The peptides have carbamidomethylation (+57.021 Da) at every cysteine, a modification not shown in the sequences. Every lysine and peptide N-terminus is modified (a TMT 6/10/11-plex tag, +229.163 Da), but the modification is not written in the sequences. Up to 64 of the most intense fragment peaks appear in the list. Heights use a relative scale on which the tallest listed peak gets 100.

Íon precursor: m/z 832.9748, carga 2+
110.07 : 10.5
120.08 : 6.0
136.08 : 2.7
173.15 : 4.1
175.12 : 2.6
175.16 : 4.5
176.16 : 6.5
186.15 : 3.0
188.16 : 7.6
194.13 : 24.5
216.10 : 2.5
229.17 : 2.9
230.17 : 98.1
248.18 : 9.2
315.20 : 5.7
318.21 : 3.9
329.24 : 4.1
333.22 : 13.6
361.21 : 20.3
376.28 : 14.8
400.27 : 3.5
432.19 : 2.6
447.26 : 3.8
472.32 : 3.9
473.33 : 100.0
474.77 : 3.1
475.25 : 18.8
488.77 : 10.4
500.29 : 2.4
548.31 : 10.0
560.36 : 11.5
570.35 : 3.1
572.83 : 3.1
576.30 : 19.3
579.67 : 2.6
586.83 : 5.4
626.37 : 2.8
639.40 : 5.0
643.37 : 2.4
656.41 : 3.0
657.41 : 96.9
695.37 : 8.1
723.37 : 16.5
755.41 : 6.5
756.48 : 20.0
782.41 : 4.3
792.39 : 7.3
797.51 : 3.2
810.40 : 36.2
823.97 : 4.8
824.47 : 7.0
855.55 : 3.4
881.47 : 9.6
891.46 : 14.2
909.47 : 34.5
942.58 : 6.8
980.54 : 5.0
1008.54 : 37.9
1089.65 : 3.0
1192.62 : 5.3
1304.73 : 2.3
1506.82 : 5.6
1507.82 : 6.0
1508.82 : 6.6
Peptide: MNTFSVVPSPK
ID confidence: near certain
Lower-ranked matches: nothing close
Theoretical neutral mass: 1663.9373 Da
Intensity explained: 79%
Bond coverage: 10 of 10
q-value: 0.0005
Protein: Tubulin beta chain (tubb4bl, I3KWI4)
Taxon: Oreochromis niloticus
Peptide ends: one end was not made by the enzyme
Residues whose order the peaks leave open: none
Ion assignments:
110.07 : 10.5 unassigned
120.08 : 6.0 Imm-F
136.08 : 2.7 unassigned
173.15 : 4.1 unassigned
175.12 : 2.6 unassigned
175.16 : 4.5 unassigned
176.16 : 6.5 unassigned
186.15 : 3.0 unassigned
188.16 : 7.6 unassigned
194.13 : 24.5 unassigned
216.10 : 2.5 int NT
229.17 : 2.9 unassigned
230.17 : 98.1 tag ion
248.18 : 9.2 unassigned
315.20 : 5.7 unassigned
318.21 : 3.9 unassigned
329.24 : 4.1 unassigned
333.22 : 13.6 a(1)
361.21 : 20.3 b(1)
376.28 : 14.8 y(1)
400.27 : 3.5 unassigned
432.19 : 2.6 unassigned
447.26 : 3.8 a(2)
472.32 : 3.9 unassigned
473.33 : 100.0 y(2)
474.77 : 3.1 unassigned
475.25 : 18.8 b(2)
488.77 : 10.4 unassigned
500.29 : 2.4 unassigned
548.31 : 10.0 a(3)
560.36 : 11.5 y(3)
570.35 : 3.1 unassigned
572.83 : 3.1 unassigned
576.30 : 19.3 b(3)
579.67 : 2.6 unassigned
586.83 : 5.4 unassigned
626.37 : 2.8 unassigned
639.40 : 5.0 y(4)-H2O
643.37 : 2.4 unassigned
656.41 : 3.0 unassigned
657.41 : 96.9 y(4)
695.37 : 8.1 a(4)
723.37 : 16.5 b(4)
755.41 : 6.5 unassigned
756.48 : 20.0 y(5)
782.41 : 4.3 a(5)
792.39 : 7.3 b(5)-H2O
797.51 : 3.2 unassigned
810.40 : 36.2 b(5)
823.97 : 4.8 p-H2O^2
824.47 : 7.0 p-NH3^2
855.55 : 3.4 y(6)
881.47 : 9.6 a(6)
891.46 : 14.2 b(6)-H2O
909.47 : 34.5 b(6)
942.58 : 6.8 y(7)
980.54 : 5.0 a(7)
1008.54 : 37.9 b(7)
1089.65 : 3.0 y(8)
1192.62 : 5.3 b(9)
1304.73 : 2.3 y(10)
1506.82 : 5.6 unassigned
1507.82 : 6.0 unassigned
1508.82 : 6.6 unassigned

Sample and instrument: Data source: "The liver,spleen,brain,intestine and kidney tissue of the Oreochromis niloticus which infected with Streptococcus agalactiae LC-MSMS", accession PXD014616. Sample from Oreochromis niloticus niloticus. Nile tilapia were infected with a virulent Streptococcus agalactiae strain (HN016) or its attenuated passage-derived strain (YM001), alongside uninfected controls, to study how the pathogen causes acute meningitis. Host tissues were analysed by TMT-labelled quantitative proteomics with high-pH peptide fractionation. Sample details: fraction: 10. The digest was prepared with trypsin. Note that the data were acquired on Q Exactive with HCD fragmentation.